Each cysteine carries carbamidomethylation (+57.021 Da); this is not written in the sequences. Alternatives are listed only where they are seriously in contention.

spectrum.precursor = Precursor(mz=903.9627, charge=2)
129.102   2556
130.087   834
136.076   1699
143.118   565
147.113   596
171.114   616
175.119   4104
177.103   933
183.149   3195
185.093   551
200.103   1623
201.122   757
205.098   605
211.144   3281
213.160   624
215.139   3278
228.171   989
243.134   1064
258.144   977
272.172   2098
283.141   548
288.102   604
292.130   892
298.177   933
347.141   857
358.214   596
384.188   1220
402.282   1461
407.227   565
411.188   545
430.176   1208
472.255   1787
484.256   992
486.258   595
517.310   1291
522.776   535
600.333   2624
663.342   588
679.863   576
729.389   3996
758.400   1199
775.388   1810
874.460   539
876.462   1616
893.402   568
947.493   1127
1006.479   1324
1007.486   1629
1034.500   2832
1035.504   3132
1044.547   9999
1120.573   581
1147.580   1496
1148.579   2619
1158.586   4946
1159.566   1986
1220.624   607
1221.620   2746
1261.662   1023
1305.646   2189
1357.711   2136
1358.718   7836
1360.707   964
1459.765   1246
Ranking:
  GFSPLFNPAFPDDVKR: 99%
PTMs: none
Formula: C85H123N21O23
Theoretical neutral mass: 1805.9101 Da
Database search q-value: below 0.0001
Protein: Glutathione S-transferase (gst, Q1CZB6)
Fragment ions: y1+ (175.119), a2+ (177.103), b2+ (205.098), NPA internal (283.141), b3+ (292.130), SPL internal (298.177), PLF internal (358.214), y3+ (402.282), PLFN internal (472.255), b5-H2O+ (484.256), y4+ (517.310), y9++ (522.776), y6+ (729.389), y13++ (758.400), y7+ (876.462), y8+ (947.493), y9+ (1044.547), y10+ (1158.586), y11+ (1305.646)
Looks chimeric with: VASDLVTIIDDGTVSSGR [z=2] - b2+ (171.114), b3+ (258.144), b5+ (486.258), y7+ (663.342), y9+ (893.402), y10+ (1006.479)

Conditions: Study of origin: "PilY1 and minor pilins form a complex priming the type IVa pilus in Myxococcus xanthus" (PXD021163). Taxon: Myxococcus xanthus DK 1622. The sample: strain: DK1622 derivative. The proteins were cleaved with trypsin. Spectra from Q Exactive.